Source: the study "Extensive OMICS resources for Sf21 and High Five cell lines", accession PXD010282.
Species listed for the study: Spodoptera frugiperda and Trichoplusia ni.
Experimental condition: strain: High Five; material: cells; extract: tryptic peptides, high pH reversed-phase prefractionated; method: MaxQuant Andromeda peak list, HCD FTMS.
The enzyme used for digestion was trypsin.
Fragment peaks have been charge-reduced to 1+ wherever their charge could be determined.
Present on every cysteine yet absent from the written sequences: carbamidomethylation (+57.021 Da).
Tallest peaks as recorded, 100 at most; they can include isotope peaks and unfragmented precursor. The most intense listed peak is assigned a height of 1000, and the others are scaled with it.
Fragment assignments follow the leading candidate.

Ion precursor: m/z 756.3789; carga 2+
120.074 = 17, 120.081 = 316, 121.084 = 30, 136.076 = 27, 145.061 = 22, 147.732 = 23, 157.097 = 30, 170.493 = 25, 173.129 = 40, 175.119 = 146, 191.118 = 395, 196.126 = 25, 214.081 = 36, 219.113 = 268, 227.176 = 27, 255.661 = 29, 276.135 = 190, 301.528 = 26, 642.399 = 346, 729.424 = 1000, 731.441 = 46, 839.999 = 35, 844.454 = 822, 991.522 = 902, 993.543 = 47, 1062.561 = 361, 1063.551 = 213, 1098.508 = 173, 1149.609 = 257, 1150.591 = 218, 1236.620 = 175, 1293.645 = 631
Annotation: 120.081 immonium F, 121.084 immonium F iso1, 145.061 int. GS, 175.119 y1, 191.118 a2, 219.113 b2, 227.176 int. LL, 276.135 b3, 642.399 y6, 729.424 y7, 844.454 y8, 991.522 y9, 1062.561 y10, 1236.620 y12, 1293.645 y13
Call: AFGSSAFDSPSGLLR (0.99)
Mods: none
Chemical formula: C67H102N18O22
Precursor error: +1.1 ppm
Matched intensity: 82%
Backbone bonds with an ion: 8 of 14
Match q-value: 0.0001
Protein: Uncharacterized protein LOC113492183 (LOC113492183, A0A7E5VAN2)
Protein's organism: Trichoplusia ni
Observed mass: 1510.743 Da
Stretches of unproven order: A1-F2, P10-L14